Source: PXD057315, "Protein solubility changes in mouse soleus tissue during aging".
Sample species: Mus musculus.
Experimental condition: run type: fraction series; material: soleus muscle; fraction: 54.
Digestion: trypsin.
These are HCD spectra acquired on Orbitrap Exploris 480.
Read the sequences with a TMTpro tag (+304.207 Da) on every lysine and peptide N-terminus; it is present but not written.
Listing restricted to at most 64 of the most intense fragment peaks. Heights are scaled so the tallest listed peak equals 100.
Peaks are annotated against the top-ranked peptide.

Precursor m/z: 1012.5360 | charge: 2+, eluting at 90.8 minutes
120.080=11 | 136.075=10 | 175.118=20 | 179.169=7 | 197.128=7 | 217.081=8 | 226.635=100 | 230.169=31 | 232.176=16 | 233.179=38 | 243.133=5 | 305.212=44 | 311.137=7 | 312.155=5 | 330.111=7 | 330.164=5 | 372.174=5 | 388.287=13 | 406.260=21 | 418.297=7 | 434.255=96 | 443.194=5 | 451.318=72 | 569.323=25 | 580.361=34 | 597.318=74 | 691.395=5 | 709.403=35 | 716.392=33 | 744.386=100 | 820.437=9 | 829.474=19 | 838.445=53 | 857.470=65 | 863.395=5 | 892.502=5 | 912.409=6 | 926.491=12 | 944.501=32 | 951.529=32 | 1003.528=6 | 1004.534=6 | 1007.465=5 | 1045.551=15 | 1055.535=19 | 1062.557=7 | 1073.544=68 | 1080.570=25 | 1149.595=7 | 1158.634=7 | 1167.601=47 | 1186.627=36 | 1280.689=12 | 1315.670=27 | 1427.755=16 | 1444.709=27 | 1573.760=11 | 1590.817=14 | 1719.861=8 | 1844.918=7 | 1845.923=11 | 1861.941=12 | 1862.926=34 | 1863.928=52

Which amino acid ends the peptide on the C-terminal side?
Lysine, i.e. K.

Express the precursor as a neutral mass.
From (m/z − 1.00728) × 2 we get 2023.057 Da.

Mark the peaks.
744.386 is b3, 434.255 is b1, 597.318 is b2, 451.318 is y1, 1073.544 is b6, 857.470 is b4, 838.445 is y4, 1167.601 is y7, 305.212 is tag ion, 1186.627 is b7, 709.403 is y3, 580.361 is y2, 716.392 is a3, 944.501 is b5, 951.529 is y5, 1315.670 is b8, 1444.709 is b9, 1080.570 is y6, 569.323 is a2, 406.260 is a1, 1055.535 is b6-H2O, 829.474 is a4, 1427.755 is y9, 1045.551 is a6, 1590.817 is y10, 1280.689 is y8, 926.491 is b5-H2O, 1573.760 is b10, 120.080 is imm. F, 136.075 is imm. Y, 820.437 is y4-H2O, 217.081 is SE internal, 1062.557 is y6-H2O, 1149.595 is y7-H2O, 1158.634 is a7, 311.137 is YF internal, 1003.528 is parent-H2O^2+, 330.164 is LSE internal, 243.133 is EI internal, 312.155 is LSE-H2O internal, 372.174 is EIE internal, 691.395 is y3-H2O

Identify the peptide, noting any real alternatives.
EYFLSEIEEEK [0.99]

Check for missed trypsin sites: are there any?
None.

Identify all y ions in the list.
y1, y2, y3, y4, y5, y6, y7, y8, y9 and y10.

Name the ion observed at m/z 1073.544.
The signal at m/z 1073.544 corresponds to b6, namely the first 6 residues (EYFLSE), charge 1+.

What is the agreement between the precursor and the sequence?
Using the theoretical m/z of 1012.5396, one obtains an error of -3.6 ppm.